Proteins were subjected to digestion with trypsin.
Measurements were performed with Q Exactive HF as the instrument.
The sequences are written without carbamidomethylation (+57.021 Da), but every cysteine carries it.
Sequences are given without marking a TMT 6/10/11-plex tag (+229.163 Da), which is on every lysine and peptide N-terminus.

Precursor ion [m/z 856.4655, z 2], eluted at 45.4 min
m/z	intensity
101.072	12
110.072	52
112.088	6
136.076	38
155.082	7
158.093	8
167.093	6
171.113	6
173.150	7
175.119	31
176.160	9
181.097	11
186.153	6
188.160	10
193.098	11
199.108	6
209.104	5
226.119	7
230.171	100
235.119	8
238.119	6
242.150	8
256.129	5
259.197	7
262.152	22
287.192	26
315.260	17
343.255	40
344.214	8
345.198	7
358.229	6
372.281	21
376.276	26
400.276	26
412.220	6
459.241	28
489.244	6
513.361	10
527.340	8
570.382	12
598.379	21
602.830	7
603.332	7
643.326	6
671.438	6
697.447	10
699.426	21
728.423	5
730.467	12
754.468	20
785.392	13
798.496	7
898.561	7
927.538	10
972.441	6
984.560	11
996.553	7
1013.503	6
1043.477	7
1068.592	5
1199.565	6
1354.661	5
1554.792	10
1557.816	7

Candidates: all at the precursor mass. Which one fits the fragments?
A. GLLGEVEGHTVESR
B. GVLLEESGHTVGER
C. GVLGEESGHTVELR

A
Looking at matched b and y ions, we get 13 for A, 2 for B and 2 for C.

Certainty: firm
Labelled peaks:
ion	m/z
y1	175.119
y2	262.152
y7	785.392
y9	1013.503
y11	1199.565
b1	287.192
b2	400.276
b3	513.361
b4	570.382
b5	699.426
b6	798.496
b7	927.538
b8	984.560
y1-NH3	158.093
b10-H2O++	602.830
a1	259.197
a2	372.281
Imm-H	110.072
Imm-R-NH3	112.088
whole tag	230.171
b10-H2O++ isotope	603.332